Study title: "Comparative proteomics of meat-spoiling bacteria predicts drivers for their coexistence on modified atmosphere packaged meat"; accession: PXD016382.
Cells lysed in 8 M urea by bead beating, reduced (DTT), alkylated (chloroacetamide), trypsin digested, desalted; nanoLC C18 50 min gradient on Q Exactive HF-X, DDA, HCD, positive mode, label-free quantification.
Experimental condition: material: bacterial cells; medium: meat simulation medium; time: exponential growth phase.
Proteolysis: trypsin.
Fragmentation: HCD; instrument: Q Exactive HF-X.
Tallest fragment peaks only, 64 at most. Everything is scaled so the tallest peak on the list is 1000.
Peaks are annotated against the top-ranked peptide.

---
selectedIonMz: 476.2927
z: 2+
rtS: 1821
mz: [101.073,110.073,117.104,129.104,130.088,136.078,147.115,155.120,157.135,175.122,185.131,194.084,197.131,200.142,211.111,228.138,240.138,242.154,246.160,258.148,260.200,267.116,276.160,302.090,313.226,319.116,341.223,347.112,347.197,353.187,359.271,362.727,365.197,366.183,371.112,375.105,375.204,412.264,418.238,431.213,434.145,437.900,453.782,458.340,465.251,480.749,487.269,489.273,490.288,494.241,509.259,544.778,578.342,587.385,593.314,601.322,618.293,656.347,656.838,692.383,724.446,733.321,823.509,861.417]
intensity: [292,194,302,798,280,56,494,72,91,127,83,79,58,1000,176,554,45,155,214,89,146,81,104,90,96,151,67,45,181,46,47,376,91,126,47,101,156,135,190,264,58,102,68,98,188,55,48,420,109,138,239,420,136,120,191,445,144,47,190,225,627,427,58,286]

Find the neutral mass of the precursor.
(m/z − 1.00728) × 2 = 950.571 Da.

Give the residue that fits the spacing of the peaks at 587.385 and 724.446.
Peak-to-peak difference 137.061; matches histidine (H), residue mass 137.059.

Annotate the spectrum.
101.07 [a1], 110.07 [Imm-H], 129.10 [y1-18], 130.09 [y1-17], 147.12 [y1], 200.14 [a2], 228.14 [b2], 260.20 [y2], 359.27 [y3], 362.73 [y6^2], 365.20 [b3], 366.18 [int VHE], 412.26 [y7^2], 458.34 [y4], 465.25 [int VHEV], 494.24 [b4], 587.39 [y5], 593.31 [b5], 692.38 [b6], 724.45 [y6], 823.51 [y7]

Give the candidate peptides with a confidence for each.
[+57.0215]-AVHEVVLK
Match confidence: high
Other candidates: n/a

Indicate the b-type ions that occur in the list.
b2, b3, b4, b5 and b6.